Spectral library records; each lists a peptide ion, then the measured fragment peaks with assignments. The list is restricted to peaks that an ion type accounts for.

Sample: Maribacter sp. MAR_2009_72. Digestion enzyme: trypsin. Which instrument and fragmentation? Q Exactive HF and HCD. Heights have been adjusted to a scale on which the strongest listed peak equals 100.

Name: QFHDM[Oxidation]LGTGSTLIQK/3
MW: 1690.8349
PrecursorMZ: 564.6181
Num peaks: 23
120.08 27 imm. F
129.10 100 y1-18
130.09 29 y1-17
147.11 49 y1
257.16 25 y2-18
258.15 39 y2-17
275.17 33 y2
303.13 22 internal GTGS
329.12 28 b5-18^2
388.26 32 y3
501.34 19 y4
510.21 28 b4-18
511.20 24 b4-17
528.22 14 b4
602.39 25 y5
657.25 14 b5-18
658.23 46 b5-17
675.25 23 b5
689.42 31 y6
746.44 53 y7
847.48 17 y8
886.51 21 y9-18
904.51 21 y9
Estimated confidence: secure

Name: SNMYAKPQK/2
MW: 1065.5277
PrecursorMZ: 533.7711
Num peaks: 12
84.08 100 imm. K-17
104.05 17 imm. M
129.10 62 y1-18
136.07 10 imm. Y
147.11 15 y1
202.08 87 b2
316.10 11 b3-17
333.12 23 b3
372.22 70 y3
500.32 17 y4
571.35 31 y5
734.42 28 y6
Estimated confidence: secure

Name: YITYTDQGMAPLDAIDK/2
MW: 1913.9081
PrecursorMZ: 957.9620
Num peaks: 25
136.08 49 imm. Y
147.11 17 y1
215.14 12 internal IT
237.12 25 internal TY-28
249.16 73 a2
262.14 22 y2
265.12 20 internal TY
277.15 44 b2
326.17 12 internal PLD
360.19 42 b3-18
366.17 15 internal TYT
378.20 27 b3
397.21 17 internal APLD
446.26 19 y4
561.29 14 y5
625.32 24 internal PLDAID
771.42 100 y7
842.47 55 y8
973.50 19 y9
1030.52 72 y10
1141.56 29 y11-17
1158.58 11 y11
1374.65 48 y13
1537.72 20 y14
1638.76 21 y15
Estimated confidence: secure

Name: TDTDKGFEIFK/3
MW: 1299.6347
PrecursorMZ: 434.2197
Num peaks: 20
102.06 9 imm. E
120.08 98 imm. F
129.10 100 y1-18
130.09 28 y1-17
147.11 59 y1
189.09 35 a2
199.07 8 b2-18
204.13 8 y3^2
217.08 27 b2
276.17 8 y2-18
294.18 39 y2
334.14 9 internal GFE
407.27 10 y3
492.26 9 y8^2
536.31 7 y4
542.79 18 y9^2
591.29 10 y10-18^2
600.30 17 y10^2
740.40 39 y6
868.49 10 y7
Estimated confidence: secure